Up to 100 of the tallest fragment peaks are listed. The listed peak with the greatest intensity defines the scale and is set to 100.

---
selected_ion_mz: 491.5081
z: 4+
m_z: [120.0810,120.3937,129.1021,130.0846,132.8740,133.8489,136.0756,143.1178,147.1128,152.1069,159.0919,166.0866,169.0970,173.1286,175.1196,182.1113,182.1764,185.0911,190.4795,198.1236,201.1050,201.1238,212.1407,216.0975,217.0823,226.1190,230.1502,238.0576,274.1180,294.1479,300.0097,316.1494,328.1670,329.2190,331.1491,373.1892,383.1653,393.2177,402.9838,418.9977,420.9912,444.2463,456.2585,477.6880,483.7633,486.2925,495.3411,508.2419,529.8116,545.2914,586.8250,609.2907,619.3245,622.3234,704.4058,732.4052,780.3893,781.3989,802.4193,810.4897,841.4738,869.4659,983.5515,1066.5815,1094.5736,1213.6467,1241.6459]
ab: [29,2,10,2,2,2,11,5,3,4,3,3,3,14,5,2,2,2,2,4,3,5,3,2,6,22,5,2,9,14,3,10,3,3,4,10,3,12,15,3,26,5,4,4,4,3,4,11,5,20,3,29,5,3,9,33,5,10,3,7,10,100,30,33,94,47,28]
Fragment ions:
- y1, 147.1128
- y2, 294.1479
- y3, 393.2177
- y4, 508.2419
- y5, 609.2907
- b4, 456.2585
- b5, 619.3245
- b6, 732.4052
- b7, 869.4659
- b8++, 483.7633
- b9, 1094.5736
- b10, 1241.6459
- y1-H2O, 129.1021
- y1-NH3, 130.0846
- y2-CH4SO, 230.1502
- y3-CH4SO, 329.2190
- y4-CH4SO, 444.2463
- y5-CH4SO, 545.2914
- y13-NH3++, 781.3989
- a6, 704.4058
- a7, 841.4738
- a9, 1066.5815
- a10, 1213.6467
- internal PQ-CO, 198.1236
- internal TD, 217.0823
- internal PQ, 226.1190
- internal TDV, 316.1494
- internal PQF, 373.1892
- immonium F, 120.0810
- immonium Y, 136.0756
Call: IRDAYIHPQFITDVM[+15.9949]K
Estimated confidence: 0.99
Mods: oxidation on M15 | Chemical formula: C89H139N23O25S | Error: -0.0 ppm | Cleavages seen: 12 of 15 | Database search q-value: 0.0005 | Neutral mass: 1962.003 Da

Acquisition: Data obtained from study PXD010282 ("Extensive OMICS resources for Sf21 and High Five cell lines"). Organisms in this study: Spodoptera frugiperda and Trichoplusia ni. Conditions of this sample: strain: High Five; material: cells; extract: tryptic peptides, high pH reversed-phase prefractionated; method: MaxQuant Andromeda peak list, HCD FTMS. Proteins were subjected to digestion with trypsin. Where isotope peaks gave a fragment's charge, it was converted to its singly charged m/z.